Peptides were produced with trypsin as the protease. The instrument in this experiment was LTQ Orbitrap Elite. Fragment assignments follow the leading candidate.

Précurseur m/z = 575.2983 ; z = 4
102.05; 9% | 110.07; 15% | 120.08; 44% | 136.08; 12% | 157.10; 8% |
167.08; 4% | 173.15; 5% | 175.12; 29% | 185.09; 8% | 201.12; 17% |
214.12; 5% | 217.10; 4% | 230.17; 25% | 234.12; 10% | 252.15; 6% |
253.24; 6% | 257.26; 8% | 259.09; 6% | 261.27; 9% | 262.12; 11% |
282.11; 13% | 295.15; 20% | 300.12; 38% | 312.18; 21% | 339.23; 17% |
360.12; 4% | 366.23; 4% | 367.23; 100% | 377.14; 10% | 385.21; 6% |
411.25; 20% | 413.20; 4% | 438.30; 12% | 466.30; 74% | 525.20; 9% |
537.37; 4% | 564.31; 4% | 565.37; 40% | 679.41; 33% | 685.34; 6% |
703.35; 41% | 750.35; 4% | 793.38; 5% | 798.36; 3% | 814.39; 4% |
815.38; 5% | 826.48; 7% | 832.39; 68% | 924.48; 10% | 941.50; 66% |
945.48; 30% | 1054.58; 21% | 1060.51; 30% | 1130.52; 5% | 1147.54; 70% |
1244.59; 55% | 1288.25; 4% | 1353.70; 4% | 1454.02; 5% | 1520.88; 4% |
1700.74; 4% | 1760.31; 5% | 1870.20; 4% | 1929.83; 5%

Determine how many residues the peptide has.
17 residues in total.

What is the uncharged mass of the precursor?
M = (m/z − 1.00728) × 4 = 2297.164 Da.

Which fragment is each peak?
{"175.12": "y1", "312.18": "y2", "411.25": "y3", "703.35": "y5", "832.39": "y6", "945.48": "y7", "1060.51": "y8", "1147.54": "y9", "1244.59": "y10", "367.23": "b1", "466.30": "b2", "565.37": "b3", "679.41": "b4", "826.48": "b5", "941.50": "b6", "1054.58": "b7", "1353.70": "b10", "295.15": "y2-NH3", "685.34": "y5-H2O", "814.39": "y6-H2O", "1130.52": "y9-NH3", "924.48": "b6-NH3", "339.23": "a1", "438.30": "a2", "537.37": "a3", "157.10": "internal-PS-CO", "167.08": "internal-PS-H2O", "185.09": "internal-PS", "214.12": "internal-VN", "234.12": "internal-NF-CO", "259.09": "internal-EE", "262.12": "internal-NF", "282.11": "internal-PSD-H2O", "300.12": "internal-PSD", "377.14": "internal-NFD", "413.20": "internal-DLPS", "102.05": "immonium E", "110.07": "immonium H", "120.08": "immonium F", "136.08": "immonium Y", "230.17": "intact tag"}

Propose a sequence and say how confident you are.
(+229.16)-HVVNFDLPSDIEEYVHR (0.99)

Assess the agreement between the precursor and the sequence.
The error is -0.1 ppm relative to the theoretical m/z of 575.2984.

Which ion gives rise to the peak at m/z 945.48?
Peak m/z 945.48 -> y7: the last 7 residues (IEEYVHR), charge 1+.